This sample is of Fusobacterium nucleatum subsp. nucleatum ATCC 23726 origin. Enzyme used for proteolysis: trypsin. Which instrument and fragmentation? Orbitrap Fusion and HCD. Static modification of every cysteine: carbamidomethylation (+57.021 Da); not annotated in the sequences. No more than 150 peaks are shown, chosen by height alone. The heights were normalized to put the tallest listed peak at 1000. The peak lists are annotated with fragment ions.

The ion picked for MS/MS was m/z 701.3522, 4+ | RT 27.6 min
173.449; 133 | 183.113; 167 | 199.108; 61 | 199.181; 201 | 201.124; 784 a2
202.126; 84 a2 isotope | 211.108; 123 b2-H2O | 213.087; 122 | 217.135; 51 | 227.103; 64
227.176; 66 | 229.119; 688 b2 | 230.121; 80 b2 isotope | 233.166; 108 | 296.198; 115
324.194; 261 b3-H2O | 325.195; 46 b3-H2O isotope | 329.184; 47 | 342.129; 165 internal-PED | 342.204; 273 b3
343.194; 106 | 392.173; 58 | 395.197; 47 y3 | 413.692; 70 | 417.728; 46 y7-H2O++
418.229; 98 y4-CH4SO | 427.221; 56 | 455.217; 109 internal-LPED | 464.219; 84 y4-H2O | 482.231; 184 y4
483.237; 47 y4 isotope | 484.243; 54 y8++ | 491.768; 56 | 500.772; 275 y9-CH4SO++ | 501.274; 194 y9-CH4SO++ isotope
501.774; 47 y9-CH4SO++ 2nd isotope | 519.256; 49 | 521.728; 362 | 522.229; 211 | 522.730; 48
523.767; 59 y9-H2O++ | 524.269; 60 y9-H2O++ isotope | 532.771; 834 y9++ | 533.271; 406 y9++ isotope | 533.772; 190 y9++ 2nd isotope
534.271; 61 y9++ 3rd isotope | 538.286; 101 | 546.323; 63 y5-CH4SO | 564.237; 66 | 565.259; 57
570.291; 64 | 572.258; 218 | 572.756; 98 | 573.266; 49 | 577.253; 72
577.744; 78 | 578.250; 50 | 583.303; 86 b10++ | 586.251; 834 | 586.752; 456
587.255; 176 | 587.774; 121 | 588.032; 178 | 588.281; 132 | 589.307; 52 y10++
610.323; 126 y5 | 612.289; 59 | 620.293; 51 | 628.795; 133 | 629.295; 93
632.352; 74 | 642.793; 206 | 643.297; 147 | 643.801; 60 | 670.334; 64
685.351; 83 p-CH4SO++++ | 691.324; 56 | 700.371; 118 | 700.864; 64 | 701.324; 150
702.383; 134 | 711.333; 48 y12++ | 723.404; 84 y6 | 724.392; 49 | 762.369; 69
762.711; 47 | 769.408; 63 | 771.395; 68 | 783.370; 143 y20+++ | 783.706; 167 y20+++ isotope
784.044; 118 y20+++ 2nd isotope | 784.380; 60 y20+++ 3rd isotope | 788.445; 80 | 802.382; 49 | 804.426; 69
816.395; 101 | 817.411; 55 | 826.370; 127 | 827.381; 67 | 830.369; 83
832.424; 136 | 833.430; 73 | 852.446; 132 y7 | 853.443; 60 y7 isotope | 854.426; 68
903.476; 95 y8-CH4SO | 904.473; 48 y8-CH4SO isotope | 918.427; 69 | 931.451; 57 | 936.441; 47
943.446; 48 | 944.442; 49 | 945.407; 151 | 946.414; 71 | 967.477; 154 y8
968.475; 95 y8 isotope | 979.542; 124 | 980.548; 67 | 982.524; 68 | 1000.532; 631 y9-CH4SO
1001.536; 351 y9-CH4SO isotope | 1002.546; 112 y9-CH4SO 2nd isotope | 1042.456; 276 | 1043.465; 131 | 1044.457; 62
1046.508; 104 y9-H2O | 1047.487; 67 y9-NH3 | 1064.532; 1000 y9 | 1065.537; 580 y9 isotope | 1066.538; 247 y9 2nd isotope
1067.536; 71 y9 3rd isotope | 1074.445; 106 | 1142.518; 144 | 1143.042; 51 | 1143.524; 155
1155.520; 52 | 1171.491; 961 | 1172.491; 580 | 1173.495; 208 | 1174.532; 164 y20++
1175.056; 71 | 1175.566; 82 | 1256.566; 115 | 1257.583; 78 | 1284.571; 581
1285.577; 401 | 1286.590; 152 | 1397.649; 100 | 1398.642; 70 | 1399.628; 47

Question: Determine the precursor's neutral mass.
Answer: It comes to 2801.380 Da, via (m/z − 1.00728) × 4.

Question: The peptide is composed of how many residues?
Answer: 24 residues.

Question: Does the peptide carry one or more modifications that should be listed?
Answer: Yes, specifically oxidation on M23.

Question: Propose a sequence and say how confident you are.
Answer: {"EVILPEDNRVDTDEIPDELKSTM[Oxidation]K": 0.99}

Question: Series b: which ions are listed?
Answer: b2, b3 and b10.

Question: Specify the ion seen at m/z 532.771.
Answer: For m/z 532.771, the assignment is y9++: the last 9 residues (PDELKSTMK), charge 2+.